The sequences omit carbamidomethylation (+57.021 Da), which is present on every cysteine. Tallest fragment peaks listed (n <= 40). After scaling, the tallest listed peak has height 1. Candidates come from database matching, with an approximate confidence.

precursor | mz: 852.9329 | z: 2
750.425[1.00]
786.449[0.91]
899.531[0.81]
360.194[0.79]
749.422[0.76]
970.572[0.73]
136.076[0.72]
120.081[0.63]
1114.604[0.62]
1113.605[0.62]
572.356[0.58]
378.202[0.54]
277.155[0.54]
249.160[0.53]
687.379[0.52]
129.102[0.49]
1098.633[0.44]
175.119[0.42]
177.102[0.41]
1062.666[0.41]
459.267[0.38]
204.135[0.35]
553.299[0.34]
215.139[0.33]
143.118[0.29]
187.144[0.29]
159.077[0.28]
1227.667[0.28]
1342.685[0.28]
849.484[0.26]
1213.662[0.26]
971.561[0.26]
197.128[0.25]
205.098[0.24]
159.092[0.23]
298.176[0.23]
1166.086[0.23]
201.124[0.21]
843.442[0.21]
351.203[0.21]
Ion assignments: 175.12 = y1 +R, 360.19 = y3 +AN, 459.27 = y4 +V, 572.36 = y5 +I, 687.38 = y6 +D, 786.45 = y7 +V, 899.53 = y8 +I, 970.57 = y9 +A, 1098.63 = y10 +Q, 1227.67 = y11 +E, 1342.69 = y12 +D, 205.10 = b2 +GF, 177.10 = a2, 159.08 = internal-GT, 120.08 = F immonium
Top hit: GFGTDEQAIVDIVANR
Reliability: 0.99
Formula: C73H117N21O26
Monoisotopic mass: 1703.8479 Da
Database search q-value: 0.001
Taxon: Equus caballus

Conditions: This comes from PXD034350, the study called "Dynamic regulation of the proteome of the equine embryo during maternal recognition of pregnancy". The origin of the sample is Equus caballus. The proteins had been digested by trypsin. Spectra were acquired by HCD fragmentation; the instrument was Q Exactive HF.